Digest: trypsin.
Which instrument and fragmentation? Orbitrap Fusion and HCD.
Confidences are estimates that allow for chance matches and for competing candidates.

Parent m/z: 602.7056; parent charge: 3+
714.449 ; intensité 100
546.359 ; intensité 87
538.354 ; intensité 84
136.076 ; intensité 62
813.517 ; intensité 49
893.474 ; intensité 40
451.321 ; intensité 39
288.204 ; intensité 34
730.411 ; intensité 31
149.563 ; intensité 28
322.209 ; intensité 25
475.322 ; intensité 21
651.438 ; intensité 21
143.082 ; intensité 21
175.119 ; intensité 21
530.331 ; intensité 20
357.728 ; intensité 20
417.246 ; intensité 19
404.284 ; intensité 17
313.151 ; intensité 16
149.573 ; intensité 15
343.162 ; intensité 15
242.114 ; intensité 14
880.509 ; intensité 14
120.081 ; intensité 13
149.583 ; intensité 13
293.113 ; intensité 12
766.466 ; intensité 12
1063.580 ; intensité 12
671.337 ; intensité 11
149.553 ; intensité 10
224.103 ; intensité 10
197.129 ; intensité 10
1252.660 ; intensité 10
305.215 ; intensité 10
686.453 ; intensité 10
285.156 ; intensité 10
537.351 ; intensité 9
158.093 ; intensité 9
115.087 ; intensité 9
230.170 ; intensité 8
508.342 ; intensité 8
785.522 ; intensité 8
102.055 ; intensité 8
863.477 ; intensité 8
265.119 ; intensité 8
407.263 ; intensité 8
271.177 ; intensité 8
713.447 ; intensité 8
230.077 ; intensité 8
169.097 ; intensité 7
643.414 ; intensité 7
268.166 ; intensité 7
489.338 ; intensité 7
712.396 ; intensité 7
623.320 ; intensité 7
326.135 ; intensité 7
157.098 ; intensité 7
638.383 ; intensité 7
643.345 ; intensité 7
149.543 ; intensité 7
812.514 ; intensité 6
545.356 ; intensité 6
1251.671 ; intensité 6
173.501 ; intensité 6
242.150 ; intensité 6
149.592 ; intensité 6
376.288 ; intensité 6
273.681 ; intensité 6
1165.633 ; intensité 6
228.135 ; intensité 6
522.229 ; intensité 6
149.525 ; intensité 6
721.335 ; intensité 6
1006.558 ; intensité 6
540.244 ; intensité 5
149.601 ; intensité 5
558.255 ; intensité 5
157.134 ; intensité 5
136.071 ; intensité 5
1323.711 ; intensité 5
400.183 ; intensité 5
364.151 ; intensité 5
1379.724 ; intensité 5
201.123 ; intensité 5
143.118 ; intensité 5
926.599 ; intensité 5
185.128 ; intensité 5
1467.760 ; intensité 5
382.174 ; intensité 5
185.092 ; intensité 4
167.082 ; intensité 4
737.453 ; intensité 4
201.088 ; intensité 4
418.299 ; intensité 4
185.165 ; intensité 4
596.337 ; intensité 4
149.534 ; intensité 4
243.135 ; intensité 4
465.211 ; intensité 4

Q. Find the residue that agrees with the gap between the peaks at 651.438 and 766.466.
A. The match is aspartate (D): gap 115.028, residue mass 115.027.

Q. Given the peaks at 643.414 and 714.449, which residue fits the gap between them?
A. The interval measures 71.035 and matches alanine (A), residue mass 71.037.

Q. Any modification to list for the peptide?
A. The answer is yes: a TMTpro tag on the N-terminus and a TMTpro tag on K12.

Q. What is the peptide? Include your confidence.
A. (tmtpro)-VAAPAVLNDISK(tmtpro)
Certainty: 0.99
Alternative assignments: n/a

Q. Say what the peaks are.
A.
y1 +K(tmtpro): 451.321
y2 +S: 538.354
y3 +I: 651.438
y4 +D: 766.466
y5 +N: 880.509
b1 +(tmtpro)-V: 404.284
b2 +A: 475.322
b3 +A: 546.359
b4 +P: 643.414
b5 +A: 714.449
b6 +V: 813.517
b7 +L: 926.599
y5-NH3: 863.477
a1: 376.288
a5: 686.453
a6: 785.522
internal PAV: 268.166
internal LND: 343.162
cleaved tag: 305.215

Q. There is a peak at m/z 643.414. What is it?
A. m/z 643.414 corresponds to b4, i.e. the first 4 residues (VAAP), charge 1+.

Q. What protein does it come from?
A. Protein PRRC2C (Prrc2c, Q3TLH4), residues 1948 to 1959.

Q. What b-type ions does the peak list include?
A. b1, b2, b3, b4, b5, b6 and b7.

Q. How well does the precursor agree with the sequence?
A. Referenced to the computed m/z of 602.7042, the error is +2.3 ppm.